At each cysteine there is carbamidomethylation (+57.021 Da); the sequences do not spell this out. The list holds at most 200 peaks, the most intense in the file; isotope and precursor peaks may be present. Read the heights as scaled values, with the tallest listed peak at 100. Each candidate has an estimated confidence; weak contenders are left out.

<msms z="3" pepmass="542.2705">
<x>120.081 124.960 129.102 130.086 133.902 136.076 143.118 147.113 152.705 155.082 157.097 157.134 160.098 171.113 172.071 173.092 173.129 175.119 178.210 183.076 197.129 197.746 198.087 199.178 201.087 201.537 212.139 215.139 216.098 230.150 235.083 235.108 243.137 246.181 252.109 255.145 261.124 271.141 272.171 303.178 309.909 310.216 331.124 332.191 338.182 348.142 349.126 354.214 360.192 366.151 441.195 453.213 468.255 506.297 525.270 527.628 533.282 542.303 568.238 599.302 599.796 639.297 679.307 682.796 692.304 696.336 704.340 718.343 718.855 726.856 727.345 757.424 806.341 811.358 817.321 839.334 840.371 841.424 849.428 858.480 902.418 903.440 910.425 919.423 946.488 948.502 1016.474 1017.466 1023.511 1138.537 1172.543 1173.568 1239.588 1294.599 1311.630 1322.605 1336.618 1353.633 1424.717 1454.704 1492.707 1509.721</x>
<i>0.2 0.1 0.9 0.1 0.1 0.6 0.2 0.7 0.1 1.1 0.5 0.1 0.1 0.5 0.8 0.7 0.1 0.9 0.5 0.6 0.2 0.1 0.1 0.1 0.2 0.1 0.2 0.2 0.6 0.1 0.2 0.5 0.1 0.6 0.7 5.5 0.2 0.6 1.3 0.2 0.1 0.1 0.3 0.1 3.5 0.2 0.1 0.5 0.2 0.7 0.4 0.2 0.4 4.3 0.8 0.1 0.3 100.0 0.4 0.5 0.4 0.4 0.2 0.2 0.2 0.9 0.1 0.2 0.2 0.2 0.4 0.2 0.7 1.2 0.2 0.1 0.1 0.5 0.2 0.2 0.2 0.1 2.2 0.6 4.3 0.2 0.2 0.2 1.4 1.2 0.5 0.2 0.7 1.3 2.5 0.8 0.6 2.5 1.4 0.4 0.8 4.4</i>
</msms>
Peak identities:
y1+ +K	147.113
y2+ +V	246.181
y4+ +PY	506.297
y7+ +DLD	849.428
y8+ +P	946.488
y10++ +NH	599.302
y11+ +N	1311.630
y12+ +L	1424.717
b2+ +EA	201.087
y1-H2O+	129.102
y1-NH3+	130.086
y11-NH3+	1294.599
b2-H2O+	183.076
a2+	173.092
PYV internal	360.192
NNH internal	366.151
PDLD internal	441.195
Imm-Y	136.076
Assignment: EALNNHPDLDPYVK (prob. 0.99)
Precursor error: +0.2 ppm
Explained intensity: 12%
Bond coverage: 8 of 13
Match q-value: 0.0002

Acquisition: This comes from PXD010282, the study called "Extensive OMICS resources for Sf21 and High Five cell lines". Organisms in this study: Spodoptera frugiperda and Trichoplusia ni. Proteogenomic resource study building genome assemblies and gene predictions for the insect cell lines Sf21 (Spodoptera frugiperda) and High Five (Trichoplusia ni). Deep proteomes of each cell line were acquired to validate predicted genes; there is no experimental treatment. Conditions of this sample: strain: High Five; material: cells; extract: tryptic peptides, high pH reversed-phase prefractionated; method: MaxQuant Andromeda peak list, HCD FTMS. Protein digestion was performed with trypsin. The software merged each recognised isotope cluster into one peak at charge 1.